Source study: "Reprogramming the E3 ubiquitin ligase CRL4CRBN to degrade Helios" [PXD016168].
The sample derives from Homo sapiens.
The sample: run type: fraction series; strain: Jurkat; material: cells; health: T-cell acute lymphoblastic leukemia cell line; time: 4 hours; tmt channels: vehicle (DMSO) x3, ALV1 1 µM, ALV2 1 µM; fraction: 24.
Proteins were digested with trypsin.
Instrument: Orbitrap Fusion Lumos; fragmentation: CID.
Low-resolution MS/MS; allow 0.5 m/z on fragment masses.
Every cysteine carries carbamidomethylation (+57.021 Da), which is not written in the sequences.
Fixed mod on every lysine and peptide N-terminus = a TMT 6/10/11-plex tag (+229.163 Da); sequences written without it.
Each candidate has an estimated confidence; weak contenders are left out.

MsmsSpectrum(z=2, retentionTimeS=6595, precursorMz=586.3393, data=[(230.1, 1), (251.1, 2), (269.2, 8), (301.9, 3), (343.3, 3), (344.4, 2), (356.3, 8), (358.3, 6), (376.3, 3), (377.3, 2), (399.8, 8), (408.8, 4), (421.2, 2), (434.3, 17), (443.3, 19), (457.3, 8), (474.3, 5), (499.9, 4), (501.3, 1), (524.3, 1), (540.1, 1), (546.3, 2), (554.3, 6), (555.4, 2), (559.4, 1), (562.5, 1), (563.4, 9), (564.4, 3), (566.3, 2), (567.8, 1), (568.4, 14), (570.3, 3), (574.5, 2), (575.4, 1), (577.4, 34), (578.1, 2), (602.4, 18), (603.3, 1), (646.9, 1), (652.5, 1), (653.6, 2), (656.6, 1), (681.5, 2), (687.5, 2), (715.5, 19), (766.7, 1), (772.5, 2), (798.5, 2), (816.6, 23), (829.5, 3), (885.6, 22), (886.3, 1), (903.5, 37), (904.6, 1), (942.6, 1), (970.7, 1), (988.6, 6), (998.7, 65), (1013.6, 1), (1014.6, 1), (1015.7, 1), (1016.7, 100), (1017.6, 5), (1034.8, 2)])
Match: LMQITSLH, 99%
PTMs: only the fixed ones; Elemental formula: C49[13C]4H91N12[15N]O14S; Theoretical neutral mass: 1170.6634 Da; Error: +0.6 ppm; Explained intensity: 73%; Protein's organism: Homo sapiens; Residues whose order the peaks leave open: none
Fragment annotation: y2-H2O = 251.1; y2 = 269.2; b1 = 343.3; y3 = 356.3; y4 = 457.3; b2 = 474.3; y5 = 570.3; a3 = 574.5; precursor-H2O 2+ = 577.4; b3 = 602.4; b3 isotope = 603.3; b4 = 715.5; b5-H2O = 798.5; b5 = 816.6; y7 = 829.5; b6-H2O = 885.6; b6 = 903.5; b6 isotope = 904.6; a7 = 988.6; b7-H2O = 998.7; b7 = 1016.7; b7 isotope = 1017.6